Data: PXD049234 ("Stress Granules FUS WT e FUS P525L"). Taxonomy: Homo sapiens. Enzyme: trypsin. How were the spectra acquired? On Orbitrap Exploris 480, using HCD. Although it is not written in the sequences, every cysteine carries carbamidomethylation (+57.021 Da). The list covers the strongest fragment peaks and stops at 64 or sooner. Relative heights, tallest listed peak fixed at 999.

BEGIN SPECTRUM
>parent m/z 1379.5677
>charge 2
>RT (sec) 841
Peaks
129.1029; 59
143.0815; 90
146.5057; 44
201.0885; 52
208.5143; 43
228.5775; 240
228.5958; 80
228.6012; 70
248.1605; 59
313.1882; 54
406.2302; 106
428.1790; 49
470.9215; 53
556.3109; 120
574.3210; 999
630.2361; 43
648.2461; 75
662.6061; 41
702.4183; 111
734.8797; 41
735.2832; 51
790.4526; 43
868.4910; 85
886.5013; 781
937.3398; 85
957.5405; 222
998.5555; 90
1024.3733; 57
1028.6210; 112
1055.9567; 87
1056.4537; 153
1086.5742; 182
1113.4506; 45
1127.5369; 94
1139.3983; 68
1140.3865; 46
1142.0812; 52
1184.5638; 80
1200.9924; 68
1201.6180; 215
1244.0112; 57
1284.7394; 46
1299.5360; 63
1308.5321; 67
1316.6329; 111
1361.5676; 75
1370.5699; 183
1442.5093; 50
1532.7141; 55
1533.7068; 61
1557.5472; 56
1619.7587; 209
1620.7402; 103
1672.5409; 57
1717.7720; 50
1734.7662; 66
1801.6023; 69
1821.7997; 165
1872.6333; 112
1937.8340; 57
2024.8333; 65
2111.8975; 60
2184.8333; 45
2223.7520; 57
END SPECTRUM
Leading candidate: AAESSSDSSDSDSSEDDEAPSKPAGTTK (0.99)
Error: -0.4 ppm; Intensity explained: 77%; Backbone bonds with an ion: 18 of 27; Neutral mass: 2757.121 Da; Order taken from the database: S9-D10, S14-E15, P20-S21, P23-A24, G25-T26, T27-K28
Ions assigned: 129.1029 y1-H2O+, 143.0815 b2+, 201.0885 AE internal, 248.1605 y2+, 313.1882 PSK internal, 406.2302 y4+, 428.1790 b5-H2O+, 556.3109 y6-H2O+, 574.3210 y6+, 630.2361 b7-H2O+, 648.2461 b7+, 702.4183 y7+, 735.2832 b8+, 868.4910 y9-H2O+, 886.5013 y9+, 937.3398 b10+, 957.5405 y10+, 1024.3733 b11+, 1055.9567 y21++, 1056.4537 y21++ isotope, 1086.5742 y11+, 1113.4506 y22++, 1139.3983 b12+, 1184.5638 y12-NH3+, 1201.6180 y12+, 1244.0112 y25++, 1299.5360 y26-H2O++, 1308.5321 y26++, 1316.6329 y13+, 1370.5699 precursor-H2O++, 1442.5093 b15+, 1532.7141 y15+, 1533.7068 y15+ isotope, 1557.5472 b16+, 1619.7587 y16+, 1672.5409 b17+, 1734.7662 y17+, 1801.6023 b18+, 1821.7997 y18+, 1872.6333 b19+, 2184.8333 b22+